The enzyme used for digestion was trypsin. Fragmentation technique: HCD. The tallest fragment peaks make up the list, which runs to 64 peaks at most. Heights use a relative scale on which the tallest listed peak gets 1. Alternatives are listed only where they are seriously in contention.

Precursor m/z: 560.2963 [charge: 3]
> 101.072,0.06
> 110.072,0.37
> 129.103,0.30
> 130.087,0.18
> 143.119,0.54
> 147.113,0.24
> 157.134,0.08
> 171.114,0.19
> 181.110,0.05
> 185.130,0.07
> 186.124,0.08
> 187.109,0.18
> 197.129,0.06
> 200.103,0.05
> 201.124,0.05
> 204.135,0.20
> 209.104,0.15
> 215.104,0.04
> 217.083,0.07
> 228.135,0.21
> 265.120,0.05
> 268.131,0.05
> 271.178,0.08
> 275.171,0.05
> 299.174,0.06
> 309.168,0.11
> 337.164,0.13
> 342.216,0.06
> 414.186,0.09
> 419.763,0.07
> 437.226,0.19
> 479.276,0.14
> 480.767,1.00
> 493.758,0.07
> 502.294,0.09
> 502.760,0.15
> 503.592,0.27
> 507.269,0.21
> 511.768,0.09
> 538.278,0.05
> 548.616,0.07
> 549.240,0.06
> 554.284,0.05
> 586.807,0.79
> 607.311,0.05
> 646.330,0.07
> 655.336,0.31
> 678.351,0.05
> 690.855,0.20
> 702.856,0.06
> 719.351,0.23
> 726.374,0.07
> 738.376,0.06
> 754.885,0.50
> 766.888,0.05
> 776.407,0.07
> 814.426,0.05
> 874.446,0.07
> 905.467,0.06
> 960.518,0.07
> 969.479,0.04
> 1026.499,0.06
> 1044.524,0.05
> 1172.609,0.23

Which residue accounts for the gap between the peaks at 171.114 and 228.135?
The match is glycine (G): gap 57.021, residue mass 57.021.

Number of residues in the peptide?
Its length is 19 residues.

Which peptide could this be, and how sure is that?
GLGAAHPDLRASGGSGAGK
Estimated confidence: high, 99%

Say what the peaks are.
  110.072 immonium H
  129.103 y1-H2O
  130.087 y1-NH3
  143.119 a2
  147.113 y1
  171.114 b2
  181.110 internal-AH-CO
  186.124 y2-H2O
  187.109 y2-NH3
  200.103 internal-GAA
  204.135 y2
  209.104 internal-AH
  228.135 b3
  271.178 a4
  275.171 y3
  299.174 b4
  337.164 y9-H2O++
  479.276 a6
  480.767 y11++
  503.592 y17+++
  507.269 b6
  538.278 y12++
  586.807 y13++
  646.330 y14-H2O++
  655.336 y14++
  690.855 y15++
  702.856 b16++
  719.351 b8
  726.374 y16++
  738.376 b17++
  754.885 y17++
  766.888 b18++
  814.426 b9-H2O
  960.518 y11
  1172.609 y13